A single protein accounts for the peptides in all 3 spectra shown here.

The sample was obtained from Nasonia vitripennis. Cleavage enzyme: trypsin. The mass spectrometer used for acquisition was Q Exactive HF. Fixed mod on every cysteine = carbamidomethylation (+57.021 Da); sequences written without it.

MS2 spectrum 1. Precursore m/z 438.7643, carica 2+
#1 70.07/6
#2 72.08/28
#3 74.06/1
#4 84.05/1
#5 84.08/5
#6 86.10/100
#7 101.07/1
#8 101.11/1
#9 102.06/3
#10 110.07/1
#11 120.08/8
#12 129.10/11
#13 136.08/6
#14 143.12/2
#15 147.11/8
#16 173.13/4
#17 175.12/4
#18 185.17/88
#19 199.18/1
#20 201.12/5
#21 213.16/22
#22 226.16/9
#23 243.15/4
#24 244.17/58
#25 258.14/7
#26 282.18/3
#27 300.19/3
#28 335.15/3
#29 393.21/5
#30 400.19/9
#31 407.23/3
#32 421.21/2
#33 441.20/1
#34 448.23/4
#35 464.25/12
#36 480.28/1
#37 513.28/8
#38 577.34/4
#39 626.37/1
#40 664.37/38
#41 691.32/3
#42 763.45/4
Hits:
  LVSLGYPK [99%]
Ions assigned: y1 (147.11); y2 (244.17); y3 (407.23); y4 (464.25); y6 (664.37); b2 (213.16); b3 (300.19); y1-18 (129.10); y2-18 (226.16); b3-18 (282.18); a2 (185.17); internal SL-28 (173.13); internal SL (201.12); internal SLG (258.14); internal SLGY (421.21); imm(P) (70.07); imm(V) (72.08); imm(K-17) (84.08); imm(L/I) (86.10); imm(K) (101.11); imm(Y) (136.08)
Likely interfering peptide: RQDILNELCR, charge 3, m/z 439.56; its peaks: y1 (175.12); y2 (335.15); b3 (400.19); y3 (448.23); b4 (513.28); y5 (691.32)

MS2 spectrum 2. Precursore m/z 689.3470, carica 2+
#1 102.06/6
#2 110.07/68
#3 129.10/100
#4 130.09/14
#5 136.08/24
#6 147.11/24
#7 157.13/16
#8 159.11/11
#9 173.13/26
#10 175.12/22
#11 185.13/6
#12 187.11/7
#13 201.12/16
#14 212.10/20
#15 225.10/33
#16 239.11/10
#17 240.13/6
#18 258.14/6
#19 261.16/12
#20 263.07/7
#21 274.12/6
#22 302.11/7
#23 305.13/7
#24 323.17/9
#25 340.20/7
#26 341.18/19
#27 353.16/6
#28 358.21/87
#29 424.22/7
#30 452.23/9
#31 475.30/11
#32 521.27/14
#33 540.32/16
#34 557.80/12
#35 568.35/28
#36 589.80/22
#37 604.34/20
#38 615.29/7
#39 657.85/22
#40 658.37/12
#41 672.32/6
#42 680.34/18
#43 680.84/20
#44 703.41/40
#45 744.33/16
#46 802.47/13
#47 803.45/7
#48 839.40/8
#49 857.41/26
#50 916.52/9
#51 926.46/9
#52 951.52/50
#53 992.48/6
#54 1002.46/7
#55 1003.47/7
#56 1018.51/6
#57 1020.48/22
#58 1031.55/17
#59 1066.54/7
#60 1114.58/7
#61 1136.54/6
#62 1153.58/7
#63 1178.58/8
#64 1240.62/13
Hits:
  HSQVYELYPNK [99%]
Ions assigned: y1 (147.11); y2 (261.16); y3 (358.21); y4 (521.27); y7 (926.46); y9 (1153.58); y10 (1240.62); b2 (225.10); b3 (353.16); b4 (452.23); b5 (615.29); b6 (744.33); b7 (857.41); b8 (1020.48); y1-18 (129.10); y1-17 (130.09); y3-18 (340.20); y3-17 (341.18); b7-18 (839.40); b8-18 (1002.46); a8 (992.48); p-18^2+ (680.34); internal PN (212.10); imm(E) (102.06); imm(H) (110.07); imm(Y) (136.08); p-18^2+ iso1 (680.84); b8-18 iso1 (1003.47)

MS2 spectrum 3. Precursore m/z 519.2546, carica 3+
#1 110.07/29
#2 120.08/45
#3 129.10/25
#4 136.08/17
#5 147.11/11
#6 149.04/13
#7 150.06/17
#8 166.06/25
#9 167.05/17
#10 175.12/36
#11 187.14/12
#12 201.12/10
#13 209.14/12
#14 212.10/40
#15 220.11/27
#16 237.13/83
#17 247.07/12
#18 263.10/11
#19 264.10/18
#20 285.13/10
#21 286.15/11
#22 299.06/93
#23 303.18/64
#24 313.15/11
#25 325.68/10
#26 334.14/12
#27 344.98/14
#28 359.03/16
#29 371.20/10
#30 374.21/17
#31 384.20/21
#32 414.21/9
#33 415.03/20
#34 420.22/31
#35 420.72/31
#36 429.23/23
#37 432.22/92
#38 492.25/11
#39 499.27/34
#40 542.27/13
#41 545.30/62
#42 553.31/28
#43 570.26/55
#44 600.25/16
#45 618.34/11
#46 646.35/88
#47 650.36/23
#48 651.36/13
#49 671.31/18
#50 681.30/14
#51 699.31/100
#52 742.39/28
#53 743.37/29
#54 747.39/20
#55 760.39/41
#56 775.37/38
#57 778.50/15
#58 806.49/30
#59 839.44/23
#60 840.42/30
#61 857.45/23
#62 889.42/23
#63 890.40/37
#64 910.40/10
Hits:
  VHFDAEPNTLEQR [99%]
Ions assigned: y1 (175.12); y2 (303.18); y3 (432.22); y4 (545.30); y5 (646.35); y6 (760.39); y7 (857.45); y7^2+ (429.23); b2 (237.13); b3 (384.20); b5 (570.26); b6 (699.31); b8 (910.40); y2-17 (286.15); y3-18 (414.21); y6-18 (742.39); y6-17 (743.37); y7-18 (839.44); y7-17 (840.42); y7-18^2+ (420.22); y7-17^2+ (420.72); b6-18 (681.30); a2 (209.14); a5 (542.27); a6 (671.31); internal PN (212.10); internal FD (263.10); internal HF (285.13); internal PNT (313.15); internal FDA (334.14); imm(H) (110.07); imm(F) (120.08)

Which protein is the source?
Cytosolic purine 5'-nucleotidase (100121482, A0A7M7M201).

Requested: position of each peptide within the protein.
VHFDAEPNTLEQR (45-57), LVSLGYPK (143-150), HSQVYELYPNK (196-206).

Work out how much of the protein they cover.
5% of the protein: 32 of 658 residues.